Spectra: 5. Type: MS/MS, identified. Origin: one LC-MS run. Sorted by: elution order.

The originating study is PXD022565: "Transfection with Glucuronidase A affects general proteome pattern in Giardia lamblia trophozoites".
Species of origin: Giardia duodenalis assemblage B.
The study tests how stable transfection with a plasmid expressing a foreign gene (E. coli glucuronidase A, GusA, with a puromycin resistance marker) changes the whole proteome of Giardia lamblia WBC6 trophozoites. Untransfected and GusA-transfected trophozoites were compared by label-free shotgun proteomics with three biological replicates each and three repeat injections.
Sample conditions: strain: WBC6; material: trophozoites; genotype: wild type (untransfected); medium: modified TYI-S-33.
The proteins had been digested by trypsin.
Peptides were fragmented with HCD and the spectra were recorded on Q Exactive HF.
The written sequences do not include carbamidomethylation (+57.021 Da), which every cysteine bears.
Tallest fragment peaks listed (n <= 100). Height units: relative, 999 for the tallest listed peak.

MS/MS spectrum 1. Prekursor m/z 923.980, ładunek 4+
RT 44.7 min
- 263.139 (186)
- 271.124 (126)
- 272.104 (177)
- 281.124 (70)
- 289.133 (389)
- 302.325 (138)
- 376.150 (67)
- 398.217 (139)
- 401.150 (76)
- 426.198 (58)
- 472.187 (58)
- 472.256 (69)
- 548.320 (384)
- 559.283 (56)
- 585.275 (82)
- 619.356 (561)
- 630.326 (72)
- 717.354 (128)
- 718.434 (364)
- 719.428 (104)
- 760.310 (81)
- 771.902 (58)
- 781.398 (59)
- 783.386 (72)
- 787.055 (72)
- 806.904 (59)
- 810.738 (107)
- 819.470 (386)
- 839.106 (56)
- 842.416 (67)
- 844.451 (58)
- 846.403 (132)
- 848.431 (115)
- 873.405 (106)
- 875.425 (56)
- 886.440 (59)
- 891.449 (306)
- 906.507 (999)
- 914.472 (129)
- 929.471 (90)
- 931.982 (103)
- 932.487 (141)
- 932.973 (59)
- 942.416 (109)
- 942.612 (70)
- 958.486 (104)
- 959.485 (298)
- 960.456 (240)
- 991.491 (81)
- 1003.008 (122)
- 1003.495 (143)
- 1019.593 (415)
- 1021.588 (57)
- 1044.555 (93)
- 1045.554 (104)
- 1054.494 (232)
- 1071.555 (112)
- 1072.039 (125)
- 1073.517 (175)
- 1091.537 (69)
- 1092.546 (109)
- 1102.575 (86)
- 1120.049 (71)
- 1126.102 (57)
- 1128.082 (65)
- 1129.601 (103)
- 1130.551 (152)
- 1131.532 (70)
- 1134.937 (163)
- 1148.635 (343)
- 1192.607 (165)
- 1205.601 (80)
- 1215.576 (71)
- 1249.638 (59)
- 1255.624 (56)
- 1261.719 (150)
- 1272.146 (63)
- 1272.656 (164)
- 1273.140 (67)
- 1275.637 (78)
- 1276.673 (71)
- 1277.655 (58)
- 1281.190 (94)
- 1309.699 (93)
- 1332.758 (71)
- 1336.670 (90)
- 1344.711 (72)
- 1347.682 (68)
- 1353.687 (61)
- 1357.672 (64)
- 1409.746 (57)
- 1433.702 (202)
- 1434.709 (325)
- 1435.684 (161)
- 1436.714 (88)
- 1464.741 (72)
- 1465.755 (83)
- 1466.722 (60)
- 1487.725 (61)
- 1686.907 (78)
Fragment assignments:
y4: 548.320
y5 +A: 619.356
y6 +V: 718.434
y7 +T: 819.470
y8 +S: 906.507
y9 +I: 1019.593
y10 +E: 1148.635
y11 +L: 1261.719
y12 +A: 1332.758
y15 +PQE: 1686.907
y23^2: 1281.190
y24^2 +G: 1309.699
y26^2 +SI: 1409.746
y31^3: 1102.575
y32^3 +P: 1134.937
b2 +KC: 289.133
b7: 760.310
b8 +I: 873.405
b10 +SI: 1073.517
b11 +G: 1130.551
b18^2: 959.485
b19^2 +S: 1003.008
b22^3 +PQE: 787.055
b23^3 +A: 810.738
b24^2 +L: 1272.146
b24^3: 848.431
b25^2 +E: 1336.670
b25^3: 891.449
b27^2 +IS: 1436.714
y23-NH3^2: 1272.656
b2-H2O: 271.124
b2-NH3: 272.104
b9-H2O: 942.416
int(PGMD): 401.150
int(PQEA): 426.198
int(PGMDA): 472.187
int(PGMDAI): 585.275
Possible sequences:
  KCPGMDAISIGPTIKNPHSPQEALEISTVAPIYR at M+2	99%
Chemical formula: C162H264N44O50S2
Calculated monoisotopic mass: 3689.8909 Da
Bond coverage: 17 of 33
Neutral mass: 3691.891 Da (M+2 peak)
Residues whose order the peaks leave open: K1-C2, G4-A7, S9-I10, P12-H18, P20-E22, P31-R34

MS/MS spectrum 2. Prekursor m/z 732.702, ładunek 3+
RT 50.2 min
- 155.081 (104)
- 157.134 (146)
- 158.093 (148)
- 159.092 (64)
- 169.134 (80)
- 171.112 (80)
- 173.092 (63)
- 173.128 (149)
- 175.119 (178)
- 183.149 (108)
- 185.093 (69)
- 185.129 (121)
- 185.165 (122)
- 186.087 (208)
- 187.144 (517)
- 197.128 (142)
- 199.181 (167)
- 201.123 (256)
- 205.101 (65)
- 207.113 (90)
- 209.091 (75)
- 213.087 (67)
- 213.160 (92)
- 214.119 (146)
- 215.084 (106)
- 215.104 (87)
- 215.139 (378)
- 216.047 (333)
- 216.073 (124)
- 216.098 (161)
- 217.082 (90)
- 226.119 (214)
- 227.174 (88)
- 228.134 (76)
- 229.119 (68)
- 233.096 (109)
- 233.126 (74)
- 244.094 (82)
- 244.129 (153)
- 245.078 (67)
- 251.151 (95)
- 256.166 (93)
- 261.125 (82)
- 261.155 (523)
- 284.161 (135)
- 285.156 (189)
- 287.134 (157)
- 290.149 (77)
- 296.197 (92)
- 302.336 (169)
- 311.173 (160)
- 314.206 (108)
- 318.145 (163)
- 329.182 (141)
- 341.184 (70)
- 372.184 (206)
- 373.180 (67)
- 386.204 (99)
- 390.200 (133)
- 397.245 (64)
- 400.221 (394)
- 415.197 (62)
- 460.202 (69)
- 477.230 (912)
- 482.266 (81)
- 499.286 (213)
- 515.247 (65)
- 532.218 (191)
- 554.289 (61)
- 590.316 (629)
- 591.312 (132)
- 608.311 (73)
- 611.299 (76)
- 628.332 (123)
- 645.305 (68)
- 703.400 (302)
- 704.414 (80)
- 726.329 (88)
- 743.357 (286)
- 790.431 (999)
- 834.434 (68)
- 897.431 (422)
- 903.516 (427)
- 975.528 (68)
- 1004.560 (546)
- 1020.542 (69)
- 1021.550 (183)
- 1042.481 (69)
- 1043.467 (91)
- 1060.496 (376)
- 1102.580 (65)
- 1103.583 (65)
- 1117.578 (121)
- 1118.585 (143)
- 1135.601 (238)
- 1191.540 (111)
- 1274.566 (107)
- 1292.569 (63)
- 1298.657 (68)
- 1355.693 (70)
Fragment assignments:
y2 +NK: 261.155
y3 +E: 390.200
y4 +S: 477.230
y5 +I: 590.316
y6 +L: 703.400
y7 +S: 790.431
y8 +L: 903.516
y9 +T: 1004.560
y10 +M: 1135.601
y11 +Y: 1298.657
y12 +G: 1355.693
b2 +LT: 215.139
b3 +N: 329.182
b4 +A: 400.221
b5 +V: 499.286
b6 +E: 628.332
b7 +D: 743.357
b9 +PG: 897.431
b10 +Y: 1060.496
b11 +M: 1191.540
b12 +T: 1292.569
y2-NH3: 244.129
y3-H2O: 372.184
y4-NH3: 460.202
y10-H2O: 1117.578
y10-NH3: 1118.585
b2-H2O: 197.128
b3-H2O: 311.173
b5-NH3: 482.266
b6-NH3: 611.299
b7-NH3: 726.329
b10-H2O: 1042.481
b10-NH3: 1043.467
b12-H2O: 1274.566
a2: 187.144
int(PG): 155.081
int(NA-CO): 158.093
int(AV): 171.112
int(LS-CO): 173.128
int(DP-CO): 185.093
int(NA): 186.087
int(LI-CO): 199.181
int(LS): 201.123
int(MT-CO): 205.101
int(DP): 213.087
int(MT-H2O): 215.084
int(TN): 216.098
int(SE): 217.082
int(LI): 227.174
int(VE): 229.119
int(MT): 233.096
int(EN): 244.094
int(ED): 245.078
int(NAV): 285.156
int(TNA): 287.134
int(LSL-H2O): 296.197
int(LSL): 314.206
int(PGY): 318.145
int(TNAV): 386.204
Possible sequences:
  LTNAVEDPGYMTLSLISENK at M+1	99%
Chemical formula: C95H155N23O34S
Calculated monoisotopic mass: 2194.0828 Da
Bond coverage: 17 of 19
Protein's organism: Giardia duodenalis
Neutral mass: 2195.084 Da (M+1 peak)
Residues whose order the peaks leave open: L1-T2, N19-K20

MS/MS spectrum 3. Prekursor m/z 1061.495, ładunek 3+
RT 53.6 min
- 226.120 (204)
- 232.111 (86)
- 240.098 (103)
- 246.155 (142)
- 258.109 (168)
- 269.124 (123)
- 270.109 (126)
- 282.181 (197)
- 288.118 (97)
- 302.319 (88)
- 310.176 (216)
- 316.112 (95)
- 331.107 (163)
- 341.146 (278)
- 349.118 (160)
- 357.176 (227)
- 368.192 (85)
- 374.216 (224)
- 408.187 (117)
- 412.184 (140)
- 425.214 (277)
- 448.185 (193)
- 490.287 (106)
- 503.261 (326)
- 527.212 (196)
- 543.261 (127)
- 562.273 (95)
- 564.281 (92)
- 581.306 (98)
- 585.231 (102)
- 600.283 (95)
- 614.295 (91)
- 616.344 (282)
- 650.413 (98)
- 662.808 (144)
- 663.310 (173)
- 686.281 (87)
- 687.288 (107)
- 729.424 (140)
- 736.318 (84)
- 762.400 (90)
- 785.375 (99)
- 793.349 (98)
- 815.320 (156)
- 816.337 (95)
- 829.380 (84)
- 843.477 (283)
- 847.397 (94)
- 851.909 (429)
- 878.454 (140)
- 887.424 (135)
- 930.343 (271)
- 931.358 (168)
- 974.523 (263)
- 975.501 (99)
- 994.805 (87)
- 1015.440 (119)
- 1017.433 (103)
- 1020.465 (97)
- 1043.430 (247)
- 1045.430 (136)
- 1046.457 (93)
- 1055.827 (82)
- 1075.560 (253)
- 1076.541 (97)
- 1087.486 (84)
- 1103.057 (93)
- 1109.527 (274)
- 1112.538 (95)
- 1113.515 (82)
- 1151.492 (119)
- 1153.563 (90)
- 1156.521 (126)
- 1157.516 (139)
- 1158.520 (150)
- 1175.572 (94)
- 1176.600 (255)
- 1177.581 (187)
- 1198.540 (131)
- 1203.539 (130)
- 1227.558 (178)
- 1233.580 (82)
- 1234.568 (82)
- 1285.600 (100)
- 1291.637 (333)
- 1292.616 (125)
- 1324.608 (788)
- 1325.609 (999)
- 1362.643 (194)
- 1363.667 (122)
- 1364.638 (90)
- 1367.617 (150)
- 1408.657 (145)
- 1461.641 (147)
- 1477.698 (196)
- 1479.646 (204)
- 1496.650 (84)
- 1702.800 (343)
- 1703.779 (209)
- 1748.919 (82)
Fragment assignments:
y2 +AR: 246.155
y3 +Q: 374.216
y4 +E: 503.261
y5 +L: 616.344
y6 +L: 729.424
y7 +N: 843.477
y8 +M: 974.523
y9 +T: 1075.560
y10 +T: 1176.600
y11 +D: 1291.637
y12 +A: 1362.643
y13 +D: 1477.698
y15 +PQ: 1702.800
y15^2: 851.909
y16^2 +A: 887.424
b3 +EAS: 288.118
b13: 1408.657
b14 +A: 1479.646
b3-H2O: 270.109
b8-H2O: 785.375
b14-H2O: 1461.641
int(PQD): 341.146
int(APQD): 412.184
int(QAPQ): 425.214
int(TTMN): 448.185
int(PQDAD): 527.212
Possible sequences:
  EASLGPTFFNESQAPQDADTTMNLLEQAR at M+1	90%
  EASLGPTFFN(+0.98)ESQAPQDADTTMNLLEQAR	5%
Chemical formula: C135H209N37O50S
Calculated monoisotopic mass: 3180.4670 Da
Bond coverage: 15 of 28
Neutral mass: 3181.463 Da (M+1 peak)
Residues whose order the peaks leave open: E1-S3, L4-Q13, P15-Q16, A28-R29

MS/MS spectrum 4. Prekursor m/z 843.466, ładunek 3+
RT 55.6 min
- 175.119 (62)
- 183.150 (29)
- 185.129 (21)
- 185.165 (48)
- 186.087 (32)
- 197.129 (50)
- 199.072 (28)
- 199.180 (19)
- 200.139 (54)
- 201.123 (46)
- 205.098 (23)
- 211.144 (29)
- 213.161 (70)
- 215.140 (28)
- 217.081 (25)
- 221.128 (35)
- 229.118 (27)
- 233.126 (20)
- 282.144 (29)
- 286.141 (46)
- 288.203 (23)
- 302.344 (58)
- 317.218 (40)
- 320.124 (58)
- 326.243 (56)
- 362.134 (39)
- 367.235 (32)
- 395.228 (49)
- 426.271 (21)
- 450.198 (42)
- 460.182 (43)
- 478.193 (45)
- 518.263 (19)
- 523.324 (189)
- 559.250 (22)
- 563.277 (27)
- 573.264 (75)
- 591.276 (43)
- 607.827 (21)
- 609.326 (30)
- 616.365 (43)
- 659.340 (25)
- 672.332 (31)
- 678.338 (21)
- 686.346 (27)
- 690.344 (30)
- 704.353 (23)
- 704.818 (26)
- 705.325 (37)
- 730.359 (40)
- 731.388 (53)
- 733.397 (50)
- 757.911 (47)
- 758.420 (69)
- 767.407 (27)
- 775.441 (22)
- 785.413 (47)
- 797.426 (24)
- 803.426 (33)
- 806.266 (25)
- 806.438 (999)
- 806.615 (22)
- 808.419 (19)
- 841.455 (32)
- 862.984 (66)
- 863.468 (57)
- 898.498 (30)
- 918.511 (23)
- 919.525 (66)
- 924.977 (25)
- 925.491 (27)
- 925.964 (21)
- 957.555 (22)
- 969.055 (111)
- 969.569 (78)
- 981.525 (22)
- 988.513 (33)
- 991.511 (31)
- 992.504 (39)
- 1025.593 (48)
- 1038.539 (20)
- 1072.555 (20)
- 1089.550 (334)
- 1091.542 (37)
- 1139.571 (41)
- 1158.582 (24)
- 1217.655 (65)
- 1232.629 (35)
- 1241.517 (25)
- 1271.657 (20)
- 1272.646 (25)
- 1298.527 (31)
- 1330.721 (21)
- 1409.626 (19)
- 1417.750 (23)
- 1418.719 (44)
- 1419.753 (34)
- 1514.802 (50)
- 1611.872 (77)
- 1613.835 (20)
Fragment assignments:
y1 +R: 175.119
y6: 733.397
y8 +QM: 992.504
y9 +P: 1089.550
y10 +K: 1217.655
y10^2: 609.326
y11 +L: 1330.721
y12 +S: 1417.750
y13 +P: 1514.802
y13^2: 757.911
y14 +P: 1611.872
y14^2: 806.438
y15^2 +L: 862.984
y16^2 +L: 919.525
y17^2 +V: 969.055
y18^2 +I: 1025.593
b5: 478.193
b6 +I: 591.276
b7 +V: 690.344
b8 +L: 803.426
y14-H2O^2: 797.426
b5-H2O: 460.182
b6-H2O: 573.264
b7-H2O: 672.332
b8-H2O: 785.413
b9-H2O: 898.498
a5: 450.198
int(LP-CO): 183.150
int(IV-CO): 185.165
int(TD-H2O): 199.072
int(SL): 201.123
int(GF): 205.098
int(LP): 211.144
int(IV): 213.161
int(TD): 217.081
int(PPS): 282.144
int(DGF): 320.124
int(IVL): 326.243
int(LPPS): 395.228
int(PSLK): 426.271
int(PPSLK): 523.324
Possible sequences:
  GTDGFIVLLPPSLKPQMPYVAQR at M+1	99%
Chemical formula: C117H187N29O31S
Calculated monoisotopic mass: 2526.3669 Da
Bond coverage: 13 of 22
Neutral mass: 2527.376 Da (M+1 peak)
Residues whose order the peaks leave open: G1-F5, Q16-M17, P18-Q22

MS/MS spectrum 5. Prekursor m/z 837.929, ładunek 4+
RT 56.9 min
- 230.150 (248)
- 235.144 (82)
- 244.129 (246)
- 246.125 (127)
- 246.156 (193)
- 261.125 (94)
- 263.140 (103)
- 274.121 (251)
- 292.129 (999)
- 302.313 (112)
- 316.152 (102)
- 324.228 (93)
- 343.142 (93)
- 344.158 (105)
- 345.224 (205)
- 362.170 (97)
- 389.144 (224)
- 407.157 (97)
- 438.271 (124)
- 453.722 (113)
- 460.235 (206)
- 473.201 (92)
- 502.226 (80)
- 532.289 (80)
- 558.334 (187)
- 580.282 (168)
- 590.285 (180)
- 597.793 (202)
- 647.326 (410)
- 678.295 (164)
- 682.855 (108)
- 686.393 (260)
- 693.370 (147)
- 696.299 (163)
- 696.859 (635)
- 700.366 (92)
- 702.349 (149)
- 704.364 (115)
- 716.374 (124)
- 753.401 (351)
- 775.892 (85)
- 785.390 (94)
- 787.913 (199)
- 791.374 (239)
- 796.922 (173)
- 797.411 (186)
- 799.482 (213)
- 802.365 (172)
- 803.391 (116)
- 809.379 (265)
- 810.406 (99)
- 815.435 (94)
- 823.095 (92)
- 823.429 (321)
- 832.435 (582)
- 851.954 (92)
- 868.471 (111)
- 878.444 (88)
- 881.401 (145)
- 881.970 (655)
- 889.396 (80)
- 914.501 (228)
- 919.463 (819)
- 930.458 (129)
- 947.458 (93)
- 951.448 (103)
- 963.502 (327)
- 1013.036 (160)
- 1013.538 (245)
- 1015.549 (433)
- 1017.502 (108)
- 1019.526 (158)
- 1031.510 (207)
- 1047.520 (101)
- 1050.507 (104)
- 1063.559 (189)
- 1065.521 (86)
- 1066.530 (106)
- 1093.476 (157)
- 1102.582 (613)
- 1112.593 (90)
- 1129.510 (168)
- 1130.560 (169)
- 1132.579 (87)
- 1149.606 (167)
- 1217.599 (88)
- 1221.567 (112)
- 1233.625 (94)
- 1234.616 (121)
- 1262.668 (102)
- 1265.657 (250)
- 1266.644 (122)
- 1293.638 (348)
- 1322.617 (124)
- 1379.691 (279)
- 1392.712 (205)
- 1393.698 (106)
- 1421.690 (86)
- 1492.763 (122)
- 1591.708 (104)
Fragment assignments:
y2 +SW: 292.129
y3 +D: 407.157
y7: 881.401
y9 +PD: 1093.476
y10 +K: 1221.567
y11 +T: 1322.617
y12 +V: 1421.690
b2 +KD: 244.129
b10^2: 597.793
b11 +V: 1293.638
b11^2: 647.326
b12 +V: 1392.712
b12^2: 696.859
b13^2 +I: 753.401
b14^2 +S: 796.922
b15^2 +A: 832.435
b16^2 +V: 881.970
b17^2 +Y: 963.502
b18^2 +V: 1013.036
b19^2 +T: 1063.559
y2-H2O: 274.121
y3-H2O: 389.144
y4-H2O: 502.226
y12-H2O^2: 702.349
b6-NH3^2: 362.170
b14-H2O^2: 787.913
b15-H2O^2: 823.429
int(TK): 230.150
int(VY-CO): 235.144
int(PY): 261.125
int(VY): 263.140
int(LDS): 316.152
int(PDPY): 473.201
int(PYTLD): 590.285
b18^2 M+1: 1013.538
Possible sequences:
  KDPQDRPLEDVVISAVYVTKPDPYTLDSW at M+2	99%
Chemical formula: C152H232N36O49
Calculated monoisotopic mass: 3345.6769 Da
Bond coverage: 15 of 28
Protein's organism: Giardia duodenalis
Neutral mass: 3347.687 Da (M+2 peak)
Residues whose order the peaks leave open: K1-D2, P3-D10, P21-D22, P23-L26, S28-W29